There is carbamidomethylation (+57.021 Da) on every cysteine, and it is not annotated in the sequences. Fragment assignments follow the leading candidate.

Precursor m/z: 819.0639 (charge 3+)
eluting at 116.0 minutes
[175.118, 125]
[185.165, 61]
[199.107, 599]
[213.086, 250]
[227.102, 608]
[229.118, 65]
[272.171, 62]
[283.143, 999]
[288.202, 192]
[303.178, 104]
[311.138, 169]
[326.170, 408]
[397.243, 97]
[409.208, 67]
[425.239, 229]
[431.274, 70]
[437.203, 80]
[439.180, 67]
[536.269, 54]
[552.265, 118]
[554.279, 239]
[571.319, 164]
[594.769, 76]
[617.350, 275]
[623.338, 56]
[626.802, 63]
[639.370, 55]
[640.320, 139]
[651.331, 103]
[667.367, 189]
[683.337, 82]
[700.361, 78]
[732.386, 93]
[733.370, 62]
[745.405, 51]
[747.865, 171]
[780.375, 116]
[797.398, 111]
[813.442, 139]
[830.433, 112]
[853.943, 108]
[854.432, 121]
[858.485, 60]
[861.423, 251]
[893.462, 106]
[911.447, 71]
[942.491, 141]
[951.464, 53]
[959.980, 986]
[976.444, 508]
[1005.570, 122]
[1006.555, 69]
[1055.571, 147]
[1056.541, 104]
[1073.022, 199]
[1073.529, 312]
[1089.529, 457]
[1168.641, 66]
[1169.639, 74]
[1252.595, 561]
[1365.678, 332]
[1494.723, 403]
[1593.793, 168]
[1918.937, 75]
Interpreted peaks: 175.118 [y1+ +R] | 303.178 [y2+ +Q] | 431.274 [y3+ +K] | 617.350 [y4+ +W] | 732.386 [y5+ +D] | 861.423 [y6+ +E] | 976.444 [y7+ +D] | 1089.529 [y8+ +I] | 1252.595 [y9+ +Y] | 626.802 [y9++] | 1365.678 [y10+ +L] | 683.337 [y10++] | 1494.723 [y11+ +E] | 747.865 [y11++] | 1593.793 [y12+ +V] | 797.398 [y12++] | 853.943 [y13++ +L] | 911.447 [y14++ +D] | 1918.937 [y15+ +P] | 959.980 [y15++] | 1073.022 [y17++ +PE] | 311.138 [b2+ +YF] | 536.269 [y8-H2O++] | 951.464 [y15-NH3++] | 283.143 [a2+] | 199.107 [int. PE-CO] | 213.086 [int. PD] | 227.102 [int. PE] | 229.118 [int. DL] | 326.170 [int. PDL] | 425.239 [int. PDLV] | 439.180 [int. PEPD] | 552.265 [int. PEPDL] | 554.279 [int. PDLVE] | 651.331 [int. PEPDLV] | 667.367 [int. PDLVEL] | 1073.529 [y17++ isotope]
First choice: YFPEPDLVELYIDEDWKQR (confidence 99%)
PTMs: none | Precursor mass error: -1.8 ppm | Intensity explained: 79% | Cleavages seen: 16 of 18 | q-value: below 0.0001 | Taxon: Bacillus atrophaeus
Apparently also in the isolation window: WFDGKDDPNLVILEIEPADIR (3+, m/z 819.09): 288.202 [y2+] | 571.319 [y5+] | 700.361 [y6+] | 813.442 [y7+] | 942.491 [y8+] | 1055.571 [y9+]

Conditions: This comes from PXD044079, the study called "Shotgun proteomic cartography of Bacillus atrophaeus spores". The sample was obtained from Bacillus atrophaeus ATCC 9372. The sample: strain: ATCC 9372; material: spores; extract: SDS-PAGE single band, trypsin digest. Digestion enzyme: trypsin. Instrument = Q Exactive HF.